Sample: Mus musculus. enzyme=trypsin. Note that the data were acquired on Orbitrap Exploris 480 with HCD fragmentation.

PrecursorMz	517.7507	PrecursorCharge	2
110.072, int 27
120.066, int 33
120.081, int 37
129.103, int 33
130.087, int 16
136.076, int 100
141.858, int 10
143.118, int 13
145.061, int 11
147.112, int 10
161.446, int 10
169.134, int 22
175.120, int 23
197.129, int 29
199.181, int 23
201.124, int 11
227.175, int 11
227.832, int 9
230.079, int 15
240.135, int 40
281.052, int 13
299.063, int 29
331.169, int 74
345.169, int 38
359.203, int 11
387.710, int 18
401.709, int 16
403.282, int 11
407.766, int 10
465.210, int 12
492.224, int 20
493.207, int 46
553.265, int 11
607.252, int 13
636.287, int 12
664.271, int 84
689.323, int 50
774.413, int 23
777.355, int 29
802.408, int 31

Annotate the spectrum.
y1 +R at 175.120; y4 +MEG at 492.224; y5 +D at 607.252; y6 +G at 664.271; y7 +L at 777.355; b2 +GS at 145.061; b3-H2O at 240.135

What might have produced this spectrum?
GSLLGDMEGR (99%)

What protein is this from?
E3 ubiquitin-protein ligase RNF213 (Rnf213, E9Q555), residues 928 to 937.

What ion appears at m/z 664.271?
It is y6 at m/z 664.271: the last 6 residues (GDMEGR), charge 1+.

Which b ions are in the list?
b2.

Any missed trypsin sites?
The peptide contains none.